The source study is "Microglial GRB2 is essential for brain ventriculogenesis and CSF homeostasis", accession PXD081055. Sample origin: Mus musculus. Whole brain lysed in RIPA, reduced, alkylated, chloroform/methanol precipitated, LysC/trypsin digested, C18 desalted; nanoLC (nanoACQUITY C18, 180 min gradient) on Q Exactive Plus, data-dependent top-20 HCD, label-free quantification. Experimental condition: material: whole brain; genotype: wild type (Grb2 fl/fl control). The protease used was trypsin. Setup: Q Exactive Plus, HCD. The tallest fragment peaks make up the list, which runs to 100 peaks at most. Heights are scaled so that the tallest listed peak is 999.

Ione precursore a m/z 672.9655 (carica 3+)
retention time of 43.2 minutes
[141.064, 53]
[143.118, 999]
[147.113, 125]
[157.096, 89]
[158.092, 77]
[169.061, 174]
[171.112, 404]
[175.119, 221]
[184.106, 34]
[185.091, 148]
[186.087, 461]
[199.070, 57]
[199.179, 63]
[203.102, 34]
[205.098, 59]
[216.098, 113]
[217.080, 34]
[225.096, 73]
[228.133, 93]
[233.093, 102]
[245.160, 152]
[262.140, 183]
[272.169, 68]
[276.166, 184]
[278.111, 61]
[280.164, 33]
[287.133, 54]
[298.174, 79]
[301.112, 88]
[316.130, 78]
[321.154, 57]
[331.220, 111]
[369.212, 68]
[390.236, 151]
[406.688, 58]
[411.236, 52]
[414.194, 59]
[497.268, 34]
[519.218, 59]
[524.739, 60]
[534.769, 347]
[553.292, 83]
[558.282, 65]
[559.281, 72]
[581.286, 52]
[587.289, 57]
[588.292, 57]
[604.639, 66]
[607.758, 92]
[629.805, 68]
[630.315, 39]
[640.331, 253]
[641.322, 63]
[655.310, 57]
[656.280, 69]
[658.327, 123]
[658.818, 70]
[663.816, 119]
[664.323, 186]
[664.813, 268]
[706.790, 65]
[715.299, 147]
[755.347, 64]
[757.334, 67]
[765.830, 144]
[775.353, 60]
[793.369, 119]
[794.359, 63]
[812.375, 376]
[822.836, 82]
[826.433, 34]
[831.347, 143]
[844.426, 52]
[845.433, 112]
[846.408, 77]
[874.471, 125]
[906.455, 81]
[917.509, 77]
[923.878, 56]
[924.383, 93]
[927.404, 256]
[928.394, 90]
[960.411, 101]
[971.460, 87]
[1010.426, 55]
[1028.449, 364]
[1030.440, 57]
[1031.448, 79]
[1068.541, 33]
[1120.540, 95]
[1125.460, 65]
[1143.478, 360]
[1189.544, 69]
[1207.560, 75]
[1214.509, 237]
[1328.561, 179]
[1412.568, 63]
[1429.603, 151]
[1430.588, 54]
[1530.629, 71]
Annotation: 143.118 -> a2; 147.113 -> y1; 158.092 -> internal-GQ-CO; 171.112 -> b2; 185.091 -> internal-TT-H2O; 186.087 -> internal-GQ; 199.070 -> internal-DT-H2O; 203.102 -> internal-TT; 205.098 -> internal-MT-CO; 216.098 -> internal-TN; 217.080 -> internal-DT; 228.133 -> b3; 233.093 -> internal-MT; 262.140 -> y2; 287.133 -> internal-TNA; 301.112 -> internal-NAD; 390.236 -> y3; 406.688 -> y7 2+; 553.292 -> y4; 588.292 -> b6; 607.758 -> y11 2+; 640.331 -> y5; 656.280 -> y12-NH3 2+; 706.790 -> y13-NH3 2+; 715.299 -> y13 2+; 755.347 -> y6; 765.830 -> y14 2+; 794.359 -> y7-H2O; 812.375 -> y7; 822.836 -> y15-NH3 2+; 831.347 -> y15 2+; 923.878 -> y17 2+; 924.383 -> y17 2+ 13C; 927.404 -> y8; 1010.426 -> y9-H2O; 1028.449 -> y9; 1125.460 -> y10-H2O; 1143.478 -> y10; 1214.509 -> y11; 1328.561 -> y12; 1412.568 -> y13-NH3; 1429.603 -> y13; 1530.629 -> y14
Possible sequences:
#1 GLGQMTTNADTDGDSYKDK, confident
PTMs: none; Chemical formula: C81H129N23O35S; Monoisotopic mass: 2015.8742 Da; Explained intensity: 57%; Bonds covered: 17 of 18; Taxon: Mus musculus; Observed mass: 2015.875 Da; Residues the ladder does not order: G1-L2